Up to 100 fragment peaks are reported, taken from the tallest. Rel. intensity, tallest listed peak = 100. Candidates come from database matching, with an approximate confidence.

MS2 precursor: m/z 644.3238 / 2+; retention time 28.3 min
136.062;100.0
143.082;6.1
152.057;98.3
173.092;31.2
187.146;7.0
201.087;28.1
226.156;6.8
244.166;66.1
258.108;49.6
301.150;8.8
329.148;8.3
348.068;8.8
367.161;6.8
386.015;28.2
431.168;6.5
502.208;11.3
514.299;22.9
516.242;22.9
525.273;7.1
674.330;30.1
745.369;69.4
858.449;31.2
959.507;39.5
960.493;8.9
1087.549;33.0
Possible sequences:
  AEGATLAC[Carbamidomethyl]GGGVPK (confidence 99%)
Modifications: carbamidomethylation on C8 | Formula: C53H90N16O19S | Share of listed intensity explained: 59% | Backbone bonds with an ion: 8 of 13 | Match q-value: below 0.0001 | Organism: Brucella abortus | Observed mass: 1286.633 Da | Order taken from the database: A1-E2, G9-V12, P13-K14
Peak annotations: {"y8": 745.37, "y2": 244.17, "b3": 258.11, "y10": 959.51, "y12": 1087.55, "y9": 858.45, "a2": 173.09, "y7": 674.33, "b2": 201.09, "y6": 514.30, "a4": 301.15, "b4": 329.15, "b6-H2O": 525.27, "y2-H2O": 226.16}

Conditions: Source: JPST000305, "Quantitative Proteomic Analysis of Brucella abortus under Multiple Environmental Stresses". The material is from Brucella abortus. The sample: strain: 104-M; material: cells. The protease used was trypsin. Acquisition was done on Q Exactive.